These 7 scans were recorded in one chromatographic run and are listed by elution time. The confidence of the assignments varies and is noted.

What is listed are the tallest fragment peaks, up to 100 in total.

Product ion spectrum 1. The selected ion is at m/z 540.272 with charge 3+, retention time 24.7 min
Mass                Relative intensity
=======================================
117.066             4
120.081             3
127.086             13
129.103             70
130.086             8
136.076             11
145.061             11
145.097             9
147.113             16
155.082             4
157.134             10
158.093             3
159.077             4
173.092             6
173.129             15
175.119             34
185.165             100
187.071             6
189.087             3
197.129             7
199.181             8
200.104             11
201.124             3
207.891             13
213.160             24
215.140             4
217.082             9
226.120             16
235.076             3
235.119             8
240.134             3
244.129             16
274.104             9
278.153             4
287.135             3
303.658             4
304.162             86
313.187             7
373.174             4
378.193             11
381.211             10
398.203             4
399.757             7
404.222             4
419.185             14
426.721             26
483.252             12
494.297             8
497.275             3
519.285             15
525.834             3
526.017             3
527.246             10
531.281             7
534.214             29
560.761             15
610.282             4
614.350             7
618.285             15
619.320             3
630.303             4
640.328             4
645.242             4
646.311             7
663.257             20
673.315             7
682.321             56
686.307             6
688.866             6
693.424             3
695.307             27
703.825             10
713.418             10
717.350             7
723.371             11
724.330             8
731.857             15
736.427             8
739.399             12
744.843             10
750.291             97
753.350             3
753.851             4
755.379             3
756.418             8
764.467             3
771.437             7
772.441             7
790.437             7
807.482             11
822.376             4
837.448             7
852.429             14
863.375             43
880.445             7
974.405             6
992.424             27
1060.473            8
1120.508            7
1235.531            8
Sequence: LVK[Carbamyl]DKEISEDDER (prob. 70%); else [Carbamyl]-LVKDKEISEDDER (prob. 20%)
Interpreted peaks for the leading candidate: y1 = 175.12 | y2 = 304.16 | y3 = 419.19 | y4 = 534.21 | y5 = 663.26 | y6 = 750.29 | y7 = 863.38 | y8 = 992.42 | y9 = 1120.51 | y9^2 = 560.76 | y10 = 1235.53 | y10^2 = 618.29 | y11^2 = 703.83 | y12^2 = 753.35 | b2 = 213.16 | b6 = 756.42 | y1-NH3 = 158.09 | y2-NH3 = 287.14 | y5-H2O = 645.24 | y8-H2O = 974.41 | y11-NH3^2 = 695.31 | y12-NH3^2 = 744.84 | b6-NH3 = 739.40 | a2 = 185.17 | internal IS-CO = 173.13 | internal SE-CO = 189.09 | internal IS = 201.12 | internal SE = 217.08 | internal DK = 244.13 | internal DKE = 373.17 | y12^2 M+1 = 753.85

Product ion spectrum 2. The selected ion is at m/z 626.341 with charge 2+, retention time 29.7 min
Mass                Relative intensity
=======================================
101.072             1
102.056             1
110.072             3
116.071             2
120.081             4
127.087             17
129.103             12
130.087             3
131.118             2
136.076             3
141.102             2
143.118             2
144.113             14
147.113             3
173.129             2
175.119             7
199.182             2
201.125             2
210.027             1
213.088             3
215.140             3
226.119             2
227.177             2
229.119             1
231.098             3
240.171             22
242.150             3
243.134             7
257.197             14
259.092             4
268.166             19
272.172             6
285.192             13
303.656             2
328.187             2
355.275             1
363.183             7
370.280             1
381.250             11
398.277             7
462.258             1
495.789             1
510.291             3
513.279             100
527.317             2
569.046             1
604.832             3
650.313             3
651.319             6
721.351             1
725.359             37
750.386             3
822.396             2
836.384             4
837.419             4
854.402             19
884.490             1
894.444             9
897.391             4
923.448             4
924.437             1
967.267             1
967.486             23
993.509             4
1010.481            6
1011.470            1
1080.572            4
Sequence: K[Carbamyl]LIEPDPGSPR (prob. 90%)
Elemental formula: C54H90N16O18
Calculated monoisotopic mass: 1250.6619 Da
Explained intensity: 66%
Bonds covered: 7 of 10
Interpreted peaks: y1 = 175.12 | y2 = 272.17 | y5 = 513.28 | y7 = 725.36 | y7^2 = 363.18 | y8 = 854.40 | y9 = 967.49 | y10 = 1080.57 | b2 = 285.19 | b3 = 398.28 | b4 = 527.32 | y8-H2O = 836.38 | b2-NH3 = 268.17 | b3-NH3 = 381.25 | b4-NH3 = 510.29 | a1 = 144.11 | a2 = 257.20 | a3 = 370.28 | internal LI-CO = 199.18 | internal PD = 213.09 | internal IE-CO = 215.14 | internal LI = 227.18 | internal IE = 243.13 | immonium E = 102.06

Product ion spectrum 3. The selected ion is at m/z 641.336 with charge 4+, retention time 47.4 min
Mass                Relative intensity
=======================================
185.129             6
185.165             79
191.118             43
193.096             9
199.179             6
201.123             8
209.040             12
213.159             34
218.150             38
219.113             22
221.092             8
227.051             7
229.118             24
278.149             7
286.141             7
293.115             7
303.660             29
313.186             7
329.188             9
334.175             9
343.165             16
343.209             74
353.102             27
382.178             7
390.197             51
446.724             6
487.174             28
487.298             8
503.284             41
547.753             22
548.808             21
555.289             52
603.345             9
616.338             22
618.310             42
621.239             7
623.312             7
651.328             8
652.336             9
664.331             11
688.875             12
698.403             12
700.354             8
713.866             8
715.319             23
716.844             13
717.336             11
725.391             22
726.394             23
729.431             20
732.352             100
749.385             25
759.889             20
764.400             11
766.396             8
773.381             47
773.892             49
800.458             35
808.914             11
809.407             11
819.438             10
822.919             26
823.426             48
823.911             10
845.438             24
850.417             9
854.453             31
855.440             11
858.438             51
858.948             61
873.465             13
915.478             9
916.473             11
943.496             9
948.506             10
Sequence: AFYENGKKHDLEIVAINDLGDAK picked at isotope +2 (prob. 65%); else AFYENGKKHDIEIVAINDLGDAK picked at isotope +2 (prob. 30%)
Interpreted peaks for the leading candidate: y2 = 218.15 | y4 = 390.20 | y5 = 503.28 | y6 = 618.31 | y7 = 732.35 | y8 = 845.44 | y9 = 916.47 | b2 = 219.11 | b3 = 382.18 | b12^2 = 716.84 | b13^2 = 773.38 | b14^2 = 822.92 | b15^2 = 858.44 | y2-NH3 = 201.12 | y7-NH3 = 715.32 | a2 = 191.12 | internal DLG = 286.14 | b14^2 M+1 = 823.43

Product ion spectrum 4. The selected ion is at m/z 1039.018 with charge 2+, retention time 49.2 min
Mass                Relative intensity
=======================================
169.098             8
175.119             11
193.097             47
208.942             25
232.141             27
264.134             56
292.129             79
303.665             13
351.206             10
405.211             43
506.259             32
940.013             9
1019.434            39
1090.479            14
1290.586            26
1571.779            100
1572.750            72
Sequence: [Carbamidomethyl]-YALTPALSLAGSYTYTDGR (prob. 40%)
Interpreted peaks: y1 = 175.12 | y2 = 232.14 | y9 = 1019.43 | y10 = 1090.48 | y12 = 1290.59 | y15 = 1571.78 | b2 = 292.13 | b3 = 405.21 | b4 = 506.26 | a1 = 193.10 | a2 = 264.13 | internal PA = 169.10

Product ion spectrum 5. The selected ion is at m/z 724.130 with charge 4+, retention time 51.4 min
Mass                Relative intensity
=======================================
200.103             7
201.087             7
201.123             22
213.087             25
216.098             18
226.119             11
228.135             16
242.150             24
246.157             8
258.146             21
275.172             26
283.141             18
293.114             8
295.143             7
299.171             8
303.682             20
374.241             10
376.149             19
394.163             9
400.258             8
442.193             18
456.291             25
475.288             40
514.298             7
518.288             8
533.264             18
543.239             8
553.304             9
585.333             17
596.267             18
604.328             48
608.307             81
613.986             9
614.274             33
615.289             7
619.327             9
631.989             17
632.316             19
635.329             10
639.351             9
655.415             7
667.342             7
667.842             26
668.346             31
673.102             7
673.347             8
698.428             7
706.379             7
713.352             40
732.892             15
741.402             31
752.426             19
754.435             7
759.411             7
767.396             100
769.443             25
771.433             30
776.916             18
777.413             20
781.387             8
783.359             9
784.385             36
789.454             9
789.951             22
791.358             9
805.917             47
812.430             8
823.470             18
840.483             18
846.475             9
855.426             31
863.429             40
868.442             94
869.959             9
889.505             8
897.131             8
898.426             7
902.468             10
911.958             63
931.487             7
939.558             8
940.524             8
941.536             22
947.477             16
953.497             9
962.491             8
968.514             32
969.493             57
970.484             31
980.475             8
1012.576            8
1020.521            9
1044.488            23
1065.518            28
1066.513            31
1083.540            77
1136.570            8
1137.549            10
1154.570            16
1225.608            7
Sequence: NAPAGSETAVAALKSALNAANTTYETVQK picked at isotope +2 (prob. 95%)
Elemental formula: C123H203N35O45
Calculated monoisotopic mass: 2890.4672 Da
Explained intensity: 40%
Bonds covered: 14 of 28
Interpreted peaks: y2 = 275.17 | y3 = 374.24 | y4 = 475.29 | y5 = 604.33 | y6 = 767.40 | y7 = 868.44 | y8 = 969.49 | y9 = 1083.54 | y10 = 1154.57 | y11 = 1225.61 | y16^2 = 869.96 | b3 = 283.14 | b10 = 898.43 | b17^2 = 776.92 | y2-NH3 = 258.15 | y9-H2O = 1065.52 | y9-NH3 = 1066.51 | y9-H2O^2 = 533.26 | y10-NH3 = 1137.55 | b13-NH3 = 1136.57 | b21-NH3^2 = 953.50 | internal AGS = 216.10 | internal PAG = 226.12 | internal AVA = 242.15 | internal ALN = 299.17 | internal TYE-H2O = 376.15 | internal TYE = 394.16 | internal ALKS = 400.26 | internal PAGSE = 442.19 | internal PAGSET = 543.24 | b17^2 M+1 = 777.41

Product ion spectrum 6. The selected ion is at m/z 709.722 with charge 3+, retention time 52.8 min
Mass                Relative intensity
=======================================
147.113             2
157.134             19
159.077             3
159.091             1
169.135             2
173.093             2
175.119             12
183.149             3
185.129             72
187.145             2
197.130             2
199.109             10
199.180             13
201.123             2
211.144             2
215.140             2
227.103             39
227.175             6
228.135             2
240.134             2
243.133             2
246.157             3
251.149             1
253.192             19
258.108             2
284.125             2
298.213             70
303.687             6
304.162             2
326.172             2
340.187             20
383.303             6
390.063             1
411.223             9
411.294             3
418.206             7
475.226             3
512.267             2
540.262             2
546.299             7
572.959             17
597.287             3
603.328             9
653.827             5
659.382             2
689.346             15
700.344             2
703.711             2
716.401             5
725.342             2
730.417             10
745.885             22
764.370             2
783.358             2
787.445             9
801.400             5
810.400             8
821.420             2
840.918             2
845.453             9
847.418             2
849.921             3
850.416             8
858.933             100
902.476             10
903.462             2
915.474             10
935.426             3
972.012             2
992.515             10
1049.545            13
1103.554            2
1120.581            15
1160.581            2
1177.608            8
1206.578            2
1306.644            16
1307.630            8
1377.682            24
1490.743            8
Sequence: unidentified

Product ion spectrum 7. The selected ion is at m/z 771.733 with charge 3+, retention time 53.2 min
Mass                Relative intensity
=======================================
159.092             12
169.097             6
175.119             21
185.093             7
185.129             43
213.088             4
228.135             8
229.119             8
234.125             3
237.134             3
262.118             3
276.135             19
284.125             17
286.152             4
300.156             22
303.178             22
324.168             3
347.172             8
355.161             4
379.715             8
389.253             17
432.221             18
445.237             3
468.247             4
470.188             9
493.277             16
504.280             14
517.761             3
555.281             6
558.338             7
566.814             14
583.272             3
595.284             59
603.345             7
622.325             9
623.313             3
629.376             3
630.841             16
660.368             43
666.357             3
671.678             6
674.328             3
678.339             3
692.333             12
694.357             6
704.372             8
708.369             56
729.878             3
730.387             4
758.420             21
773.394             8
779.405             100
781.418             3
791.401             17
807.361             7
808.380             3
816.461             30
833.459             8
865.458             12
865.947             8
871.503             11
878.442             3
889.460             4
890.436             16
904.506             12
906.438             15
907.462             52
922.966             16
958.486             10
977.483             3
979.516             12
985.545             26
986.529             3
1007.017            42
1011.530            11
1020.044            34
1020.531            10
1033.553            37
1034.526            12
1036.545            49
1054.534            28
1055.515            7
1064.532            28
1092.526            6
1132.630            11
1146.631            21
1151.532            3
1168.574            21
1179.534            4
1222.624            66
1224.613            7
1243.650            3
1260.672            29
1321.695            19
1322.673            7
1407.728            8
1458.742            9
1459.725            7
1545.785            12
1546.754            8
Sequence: AIDPADALSHVWGYGVGVDLTR picked at isotope +1 (prob. 99%)
Elemental formula: C104H158N28O32
Calculated monoisotopic mass: 2311.1597 Da
Explained intensity: 37%
Bonds covered: 17 of 21
Interpreted peaks: y1 = 175.12 | y3 = 389.25 | y4 = 504.28 | y5 = 603.35 | y6 = 660.37 | y8 = 816.46 | y9 = 979.52 | y10 = 1036.55 | y11 = 1222.62 | y12 = 1321.70 | y13 = 1458.74 | y13^2 = 729.88 | y14 = 1545.79 | y14^2 = 773.39 | y16^2 = 865.46 | y17^2 = 922.97 | y18^2 = 958.49 | y19^2 = 1007.02 | y19^3 = 671.68 | y20^2 = 1064.53 | b2 = 185.13 | b3 = 300.16 | b5 = 468.25 | b6 = 583.27 | y20-H2O^2 = 1055.52 | a6 = 555.28 | internal DPA = 284.13 | internal SHV = 324.17 | internal PADA = 355.16 | immonium W = 159.09 | y13^2 M+1 = 730.39

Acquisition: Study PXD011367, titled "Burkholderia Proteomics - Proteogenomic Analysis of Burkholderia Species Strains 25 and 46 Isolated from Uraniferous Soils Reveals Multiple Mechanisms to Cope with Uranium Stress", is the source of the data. Taxon: Burkholderia sp. H5.7(2011). Sample conditions: strain: SRS-46; genome: SAMN08567954; material: cells; treatment: uranyl nitrate; dose: 1000 µM uranium; time: 1 day; medium: 4 M medium with 0.04% yeast extract. The sample was digested using trypsin. Data were collected on Q Exactive.